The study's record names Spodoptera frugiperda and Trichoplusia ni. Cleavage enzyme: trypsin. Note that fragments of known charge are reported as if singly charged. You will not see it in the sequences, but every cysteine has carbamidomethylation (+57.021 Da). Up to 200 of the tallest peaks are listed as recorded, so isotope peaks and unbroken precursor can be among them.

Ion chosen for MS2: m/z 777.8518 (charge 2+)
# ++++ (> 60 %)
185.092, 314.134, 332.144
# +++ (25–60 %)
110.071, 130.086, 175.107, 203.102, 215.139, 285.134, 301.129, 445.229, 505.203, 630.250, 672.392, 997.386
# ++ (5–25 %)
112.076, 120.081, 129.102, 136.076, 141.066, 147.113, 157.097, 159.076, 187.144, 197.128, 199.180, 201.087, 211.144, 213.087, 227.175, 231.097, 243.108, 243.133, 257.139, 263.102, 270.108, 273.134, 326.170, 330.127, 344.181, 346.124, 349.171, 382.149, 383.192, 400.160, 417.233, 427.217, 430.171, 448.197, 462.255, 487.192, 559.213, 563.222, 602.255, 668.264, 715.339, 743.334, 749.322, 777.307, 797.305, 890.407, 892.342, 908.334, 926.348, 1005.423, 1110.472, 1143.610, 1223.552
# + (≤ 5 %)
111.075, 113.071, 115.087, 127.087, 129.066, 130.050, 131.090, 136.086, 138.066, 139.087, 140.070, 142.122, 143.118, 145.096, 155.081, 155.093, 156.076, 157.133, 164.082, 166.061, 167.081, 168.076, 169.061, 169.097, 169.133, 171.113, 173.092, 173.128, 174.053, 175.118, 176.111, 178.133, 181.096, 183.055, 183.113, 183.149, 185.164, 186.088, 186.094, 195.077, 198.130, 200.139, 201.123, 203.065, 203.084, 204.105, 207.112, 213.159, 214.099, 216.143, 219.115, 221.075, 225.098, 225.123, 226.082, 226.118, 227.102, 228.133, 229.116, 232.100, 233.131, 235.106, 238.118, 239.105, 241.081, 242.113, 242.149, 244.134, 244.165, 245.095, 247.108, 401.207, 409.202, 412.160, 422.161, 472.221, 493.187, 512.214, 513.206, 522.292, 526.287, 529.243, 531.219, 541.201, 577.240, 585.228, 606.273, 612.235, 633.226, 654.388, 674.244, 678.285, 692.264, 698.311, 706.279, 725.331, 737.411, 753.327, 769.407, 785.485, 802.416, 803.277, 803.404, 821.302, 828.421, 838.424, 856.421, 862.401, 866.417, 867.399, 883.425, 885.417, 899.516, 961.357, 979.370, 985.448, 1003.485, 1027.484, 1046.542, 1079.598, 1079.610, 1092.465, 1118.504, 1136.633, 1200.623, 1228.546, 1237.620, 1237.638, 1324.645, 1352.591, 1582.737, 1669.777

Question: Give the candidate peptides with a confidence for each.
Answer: TTELIAEEYHFDS - secure, 99%

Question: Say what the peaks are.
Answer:
221.075 → y2
505.203 → y4
668.264 → y5
797.305 → y6
926.348 → y7
997.386 → y8
1110.472 → y9
1223.552 → y10
1352.591 → y11
203.102 → b2
332.144 → b3
445.229 → b4
725.331 → b12^2
203.065 → y2-18
487.192 → y4-18
908.334 → y7-18
979.370 → y8-18
1092.465 → y9-18
185.092 → b2-18
314.134 → b3-18
427.217 → b4-18
175.107 → a2
417.233 → a4
173.092 → int AE-28
199.180 → int LI-28
201.087 → int AE
213.087 → int TE-18
215.139 → int EL-28
225.123 → int EL-18
227.175 → int LI
231.097 → int TE
235.106 → int FD-28
243.133 → int EL
257.139 → int HF-28
263.102 → int FD
273.134 → int YH-28
285.134 → int HF
301.129 → int YH
326.170 → int TEL-18
330.127 → int AEE
344.181 → int TEL
400.160 → int HFD
412.160 → int EYH-18
430.171 → int EYH
448.197 → int YHF
559.213 → int EEYH
563.222 → int YHFD
577.240 → int EYHF
110.071 → imm(H)
120.081 → imm(F)
136.076 → imm(Y)
111.075 → imm(H) 13C
176.111 → a2 13C
186.094 → b2-18 13C
204.105 → b2 13C
216.143 → int EL-28 13C
232.100 → int TE 13C
244.134 → int EL 13C